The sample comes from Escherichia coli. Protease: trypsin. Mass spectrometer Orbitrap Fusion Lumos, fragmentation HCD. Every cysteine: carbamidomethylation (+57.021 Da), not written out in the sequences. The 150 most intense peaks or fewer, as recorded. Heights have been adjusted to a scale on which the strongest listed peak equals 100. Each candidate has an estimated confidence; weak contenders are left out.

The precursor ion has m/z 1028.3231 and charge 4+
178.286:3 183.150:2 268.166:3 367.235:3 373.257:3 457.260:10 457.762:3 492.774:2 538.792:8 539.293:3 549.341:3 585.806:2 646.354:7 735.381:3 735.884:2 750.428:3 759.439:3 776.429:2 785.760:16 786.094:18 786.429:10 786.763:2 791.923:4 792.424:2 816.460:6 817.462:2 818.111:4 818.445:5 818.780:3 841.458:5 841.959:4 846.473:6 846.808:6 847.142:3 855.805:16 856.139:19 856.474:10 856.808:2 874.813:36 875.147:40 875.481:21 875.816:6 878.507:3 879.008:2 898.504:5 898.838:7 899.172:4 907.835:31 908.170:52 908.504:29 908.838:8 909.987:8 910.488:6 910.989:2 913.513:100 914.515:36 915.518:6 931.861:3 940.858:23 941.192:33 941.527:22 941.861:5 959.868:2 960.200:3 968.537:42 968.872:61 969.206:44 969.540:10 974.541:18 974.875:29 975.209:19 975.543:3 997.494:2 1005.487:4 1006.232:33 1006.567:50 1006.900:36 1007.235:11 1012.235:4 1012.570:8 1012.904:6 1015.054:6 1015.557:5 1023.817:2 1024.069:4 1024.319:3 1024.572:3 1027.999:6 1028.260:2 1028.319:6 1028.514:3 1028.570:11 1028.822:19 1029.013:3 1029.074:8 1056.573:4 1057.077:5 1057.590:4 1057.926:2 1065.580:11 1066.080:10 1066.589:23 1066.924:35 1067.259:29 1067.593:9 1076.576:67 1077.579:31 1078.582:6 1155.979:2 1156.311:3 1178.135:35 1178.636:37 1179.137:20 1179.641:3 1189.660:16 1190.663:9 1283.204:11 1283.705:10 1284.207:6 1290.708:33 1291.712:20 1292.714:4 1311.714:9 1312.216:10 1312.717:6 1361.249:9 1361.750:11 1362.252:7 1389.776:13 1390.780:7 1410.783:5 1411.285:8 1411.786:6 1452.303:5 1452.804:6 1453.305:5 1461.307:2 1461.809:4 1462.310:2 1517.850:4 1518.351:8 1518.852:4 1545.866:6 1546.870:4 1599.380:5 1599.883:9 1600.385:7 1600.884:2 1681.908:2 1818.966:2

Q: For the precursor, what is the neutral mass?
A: 4109.263 Da, found by subtracting 1.00728 from the m/z and multiplying the difference by 4.

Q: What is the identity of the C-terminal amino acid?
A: R, that is, arginine.

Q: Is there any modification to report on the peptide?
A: No reportable modification.

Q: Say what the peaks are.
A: 373.257 -> y3 +VVR, 646.354 -> y6 +SAD, 759.439 -> y7 +I, 816.460 -> y8 +G, 913.513 -> y9 +P, 457.260 -> y9^2+, 1076.576 -> y10 +Y, 538.792 -> y10^2+, 1189.660 -> y11 +I, 1290.708 -> y12 +T, 1389.776 -> y13 +V, 1545.866 -> y15 +GV, 878.507 -> y17^2+ +PI, 750.428 -> b7, 492.774 -> b9^2+ +PH, 585.806 -> b11^2+ +GE, 735.381 -> b14^2+ +GEL, 791.923 -> b15^2+ +I, 1681.908 -> b16 +V, 841.458 -> b16^2+, 1818.966 -> b17 +H, 909.987 -> b17^2+, 1015.054 -> b19^2+ +PI, 1065.580 -> b20^2+ +T, 1178.135 -> b22^2+ +PQ, 785.760 -> b22^3+, 818.111 -> b23^3+ +P, 1283.204 -> b24^2+ +I, 855.805 -> b24^3+, 1311.714 -> b25^2+ +G, 874.813 -> b25^3+, 1361.249 -> b26^2+ +V, 907.835 -> b26^3+, 1410.783 -> b27^2+ +V, 940.858 -> b27^3+, 1461.307 -> b28^2+ +T, 974.541 -> b28^3+, 1517.850 -> b29^2+ +I, 1012.235 -> b29^3+, 1599.380 -> b30^2+ +Y, 1066.589 -> b30^3+, 1056.573 -> b20-H2O^2+, 1452.303 -> b28-H2O^2+, 1023.817 -> precursor-H2O^4+, 1024.069 -> precursor-NH3^4+, 1028.319 -> precursor^4+, 268.166 -> internal-PIG, 367.235 -> internal-PIGV, 457.762 -> y9^2+ isotope, 539.293 -> y10^2+ isotope, 735.884 -> b14^2+ isotope, 786.094 -> b22^3+ isotope, 786.429 -> b22^3+ 2nd isotope, 786.763 -> b22^3+ 3rd isotope, 792.424 -> b15^2+ isotope, 817.462 -> y8 isotope, 818.445 -> b23^3+ isotope, 818.780 -> b23^3+ 2nd isotope, 841.959 -> b16^2+ isotope, 856.139 -> b24^3+ isotope, 856.474 -> b24^3+ 2nd isotope, 856.808 -> b24^3+ 3rd isotope, 875.147 -> b25^3+ isotope, 875.481 -> b25^3+ 2nd isotope, 875.816 -> b25^3+ 3rd isotope, 879.008 -> y17^2+ isotope, 908.170 -> b26^3+ isotope, 908.504 -> b26^3+ 2nd isotope, 908.838 -> b26^3+ 3rd isotope, 910.488 -> b17^2+ isotope, 910.989 -> b17^2+ 2nd isotope, 914.515 -> y9 isotope, 915.518 -> y9 2nd isotope, 941.192 -> b27^3+ isotope, 941.527 -> b27^3+ 2nd isotope, 941.861 -> b27^3+ 3rd isotope, 974.875 -> b28^3+ isotope, 975.209 -> b28^3+ 2nd isotope, 975.543 -> b28^3+ 3rd isotope, 1012.570 -> b29^3+ isotope, 1012.904 -> b29^3+ 2nd isotope, 1015.557 -> b19^2+ isotope, 1024.319 -> precursor-NH3^4+ isotope, 1024.572 -> precursor-NH3^4+ 2nd isotope, 1028.570 -> precursor^4+ isotope, 1028.822 -> precursor^4+ 2nd isotope, 1029.074 -> precursor^4+ 3rd isotope, 1057.077 -> b20-H2O^2+ isotope, 1066.080 -> b20^2+ isotope, 1066.924 -> b30^3+ isotope, 1067.259 -> b30^3+ 2nd isotope, 1067.593 -> b30^3+ 3rd isotope, 1077.579 -> y10 isotope, 1078.582 -> y10 2nd isotope, 1178.636 -> b22^2+ isotope, 1179.137 -> b22^2+ 2nd isotope, 1179.641 -> b22^2+ 3rd isotope, 1190.663 -> y11 isotope, 1283.705 -> b24^2+ isotope, 1284.207 -> b24^2+ 2nd isotope, 1291.712 -> y12 isotope, 1292.714 -> y12 2nd isotope, 1312.216 -> b25^2+ isotope, 1312.717 -> b25^2+ 2nd isotope, 1361.750 -> b26^2+ isotope, 1362.252 -> b26^2+ 2nd isotope, 1390.780 -> y13 isotope, 1411.285 -> b27^2+ isotope, 1411.786 -> b27^2+ 2nd isotope, 1452.804 -> b28-H2O^2+ isotope, 1453.305 -> b28-H2O^2+ 2nd isotope, 1461.809 -> b28^2+ isotope, 1462.310 -> b28^2+ 2nd isotope, 1518.351 -> b29^2+ isotope, 1518.852 -> b29^2+ 2nd isotope, 1546.870 -> y15 isotope, 1599.883 -> b30^2+ isotope, 1600.385 -> b30^2+ 2nd isotope, 1600.884 -> b30^2+ 3rd isotope

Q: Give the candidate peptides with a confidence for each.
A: RLNTPPAPHGEGELIVHPITPQPIGVVTIYPGISADVVR (prob. 99%)

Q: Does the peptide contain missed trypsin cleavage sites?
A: 1 skipped, after R1.

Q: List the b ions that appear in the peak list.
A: b7, b9, b11, b14, b15, b16, b17, b19, b20, b22, b23, b24, b25, b26, b27, b28, b29 and b30.

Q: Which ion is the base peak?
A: At m/z 913.513: y9, corresponding to the last 9 residues (PGISADVVR), charge 1+.